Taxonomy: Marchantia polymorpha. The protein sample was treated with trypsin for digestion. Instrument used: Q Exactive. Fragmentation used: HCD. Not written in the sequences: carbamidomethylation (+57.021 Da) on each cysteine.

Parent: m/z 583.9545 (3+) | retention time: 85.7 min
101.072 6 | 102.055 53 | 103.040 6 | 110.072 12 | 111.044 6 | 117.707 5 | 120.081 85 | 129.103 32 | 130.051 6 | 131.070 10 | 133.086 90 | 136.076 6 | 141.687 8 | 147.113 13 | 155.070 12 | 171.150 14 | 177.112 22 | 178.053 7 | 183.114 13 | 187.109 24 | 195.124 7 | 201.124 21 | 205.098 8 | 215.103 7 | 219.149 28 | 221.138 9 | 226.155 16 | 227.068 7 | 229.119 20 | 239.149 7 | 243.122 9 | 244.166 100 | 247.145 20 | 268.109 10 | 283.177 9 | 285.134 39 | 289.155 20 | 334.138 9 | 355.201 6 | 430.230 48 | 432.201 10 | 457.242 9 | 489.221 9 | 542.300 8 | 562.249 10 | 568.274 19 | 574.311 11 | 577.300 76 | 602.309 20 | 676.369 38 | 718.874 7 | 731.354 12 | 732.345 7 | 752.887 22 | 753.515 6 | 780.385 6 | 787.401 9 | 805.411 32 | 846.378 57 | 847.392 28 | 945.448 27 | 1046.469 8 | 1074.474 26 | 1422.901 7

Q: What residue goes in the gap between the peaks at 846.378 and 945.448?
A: Delta = 99.070; match: valine (V) (residue mass 99.068).

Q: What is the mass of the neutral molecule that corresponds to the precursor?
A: 1748.842 Da, which is the difference m/z − 1.00728 multiplied by 3.

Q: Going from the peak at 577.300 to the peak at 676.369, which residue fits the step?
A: Between the peaks lies a gap of 99.069, matching valine (V), for which the residue mass is 99.068.

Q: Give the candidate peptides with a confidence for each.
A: FHFGIEDVEVFGEPK
Estimated probability: 0.99
Not ruled out: -

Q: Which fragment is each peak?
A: 244.166 -> y2 | 120.081 -> imm F | 577.300 -> y5 | 846.378 -> b7 | 102.055 -> imm E | 430.230 -> y4 | 285.134 -> b2 | 676.369 -> y6 | 805.411 -> y7 | 129.103 -> y1-H2O | 219.149 -> int VF-CO | 945.448 -> b8 | 187.109 -> y3++ | 201.124 -> int VE-CO | 247.145 -> int VF | 289.155 -> y5++ | 229.119 -> int VE | 602.309 -> b5 | 226.155 -> y2-H2O | 147.113 -> y1 | 731.354 -> b6 | 110.072 -> imm H | 574.311 -> a5 | 432.201 -> b3 | 334.138 -> int FGE | 787.401 -> y7-H2O | 489.221 -> b4 | 205.098 -> int FG | 215.103 -> int DV | 355.201 -> y3-H2O

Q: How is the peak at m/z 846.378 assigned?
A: m/z 846.378, ion b7, the first 7 residues (FHFGIED), charge 1+.

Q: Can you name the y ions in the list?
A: y1, y2, y3, y4, y5, y6 and y7.

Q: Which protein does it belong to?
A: Small ribosomal subunit protein bS1m (RPS1, P26863), residues 62 to 76.